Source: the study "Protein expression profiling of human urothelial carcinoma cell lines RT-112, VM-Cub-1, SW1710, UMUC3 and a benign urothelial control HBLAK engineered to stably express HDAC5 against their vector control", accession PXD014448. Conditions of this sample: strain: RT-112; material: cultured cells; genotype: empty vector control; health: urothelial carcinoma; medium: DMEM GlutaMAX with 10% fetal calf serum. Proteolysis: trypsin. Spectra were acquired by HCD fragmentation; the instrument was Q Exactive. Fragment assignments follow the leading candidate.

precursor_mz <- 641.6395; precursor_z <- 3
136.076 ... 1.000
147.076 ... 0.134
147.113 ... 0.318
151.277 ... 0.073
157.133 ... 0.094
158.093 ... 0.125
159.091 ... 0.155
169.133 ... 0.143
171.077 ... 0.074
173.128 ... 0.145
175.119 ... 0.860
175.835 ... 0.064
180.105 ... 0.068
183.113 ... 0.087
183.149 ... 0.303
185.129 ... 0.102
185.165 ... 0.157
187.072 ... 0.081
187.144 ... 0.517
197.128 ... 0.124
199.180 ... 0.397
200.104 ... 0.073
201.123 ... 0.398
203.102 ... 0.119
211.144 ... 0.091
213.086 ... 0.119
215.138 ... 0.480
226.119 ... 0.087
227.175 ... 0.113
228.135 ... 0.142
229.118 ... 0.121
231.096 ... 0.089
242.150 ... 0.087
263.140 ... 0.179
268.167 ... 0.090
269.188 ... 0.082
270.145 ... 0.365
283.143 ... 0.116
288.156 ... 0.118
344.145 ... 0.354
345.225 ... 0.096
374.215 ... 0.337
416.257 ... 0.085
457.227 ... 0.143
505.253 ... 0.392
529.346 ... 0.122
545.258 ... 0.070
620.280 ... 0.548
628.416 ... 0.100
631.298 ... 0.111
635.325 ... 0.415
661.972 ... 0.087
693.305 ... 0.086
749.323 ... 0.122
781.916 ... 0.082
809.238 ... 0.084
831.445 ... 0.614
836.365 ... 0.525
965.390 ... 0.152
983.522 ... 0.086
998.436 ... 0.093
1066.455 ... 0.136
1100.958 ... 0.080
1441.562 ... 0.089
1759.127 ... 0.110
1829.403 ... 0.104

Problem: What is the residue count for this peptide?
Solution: Peptide length = 17 residues.

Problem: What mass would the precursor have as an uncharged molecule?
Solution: Evaluating 3 × (m/z − 1.00728) gives 1921.897 Da.

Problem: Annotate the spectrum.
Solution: 175.119 (y1 +R); 374.215 (y3 +AQ); 505.253 (y4 +M); 620.280 (y5 +D); 749.323 (y6 +E); 836.365 (y7 +S); 965.390 (y8 +E); 1066.455 (y9 +T); 288.156 (b3 +SSL); 631.298 (b6 +LDD); 158.093 (y1-NH3); 270.145 (b3-H2O); 147.076 (a2); 344.145 (int. LDD); 457.227 (int. LLDD)

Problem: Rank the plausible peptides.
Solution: SSLLDDLLTESEDMAQR
Confidence: 98%

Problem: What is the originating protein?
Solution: Dynamin-1-like protein (DNM1L, O00429), residues 693 to 709.

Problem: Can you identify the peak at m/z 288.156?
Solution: The peak at m/z 288.156 belongs to b3, i.e. the first 3 residues (SSL), charge 1+.

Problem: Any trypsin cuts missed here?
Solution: Zero missed sites.